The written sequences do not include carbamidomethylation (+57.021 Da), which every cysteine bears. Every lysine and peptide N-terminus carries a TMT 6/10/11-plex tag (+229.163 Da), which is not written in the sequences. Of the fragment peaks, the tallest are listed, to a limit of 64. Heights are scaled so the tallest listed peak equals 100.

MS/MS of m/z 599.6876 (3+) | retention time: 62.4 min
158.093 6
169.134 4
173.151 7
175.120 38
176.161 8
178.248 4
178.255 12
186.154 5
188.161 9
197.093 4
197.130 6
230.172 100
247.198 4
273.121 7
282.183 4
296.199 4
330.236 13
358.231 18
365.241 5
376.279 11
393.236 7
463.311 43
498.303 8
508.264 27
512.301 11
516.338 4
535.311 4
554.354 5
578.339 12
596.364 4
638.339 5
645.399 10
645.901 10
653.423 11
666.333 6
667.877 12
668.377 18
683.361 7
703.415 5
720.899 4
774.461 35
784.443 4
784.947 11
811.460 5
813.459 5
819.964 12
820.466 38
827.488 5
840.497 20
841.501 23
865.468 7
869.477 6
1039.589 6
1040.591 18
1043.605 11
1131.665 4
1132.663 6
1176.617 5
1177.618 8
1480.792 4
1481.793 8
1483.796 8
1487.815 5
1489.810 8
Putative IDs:
1. YDGTKPVDSK (confidence 0.99)
PTMs: only the fixed ones | Elemental formula: C72[13C]12H136N15[15N]3O24 | Calculated monoisotopic mass: 1796.0288 Da | Matched intensity: 42% | Cleavages seen: 7 of 9 | Protein match: Putative cell wall binding repeat 2-containing protein (Dhaf_4483, B8FWI6) | Position in protein: 863-872 | Peptide ends: one end was not made by the enzyme | Order not fixed by the main ion series: G3-T4, P6-V7
Peak labels: y1 (376.279), y2 (463.311), y3 (578.339), y5 (774.461), y8^2 (645.399), b1 (393.236), b2 (508.264), b4 (666.333), b5^2 (512.301), b8^2 (667.877), a1 (365.241), a4 (638.339), internal GTK (516.338), whole tag (230.172), y8^2+i (645.901), b8^2+i (668.377)

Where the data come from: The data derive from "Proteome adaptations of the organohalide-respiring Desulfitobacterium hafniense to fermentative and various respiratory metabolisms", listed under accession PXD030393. Sample: Desulfitobacterium hafniense DCB-2. Sample details: strain: DCB-2; material: cells; extract: OFF-Gel peptide fraction; fraction: 07. Protease: trypsin. Peptides were fragmented with HCD and the spectra were recorded on Orbitrap Fusion Lumos.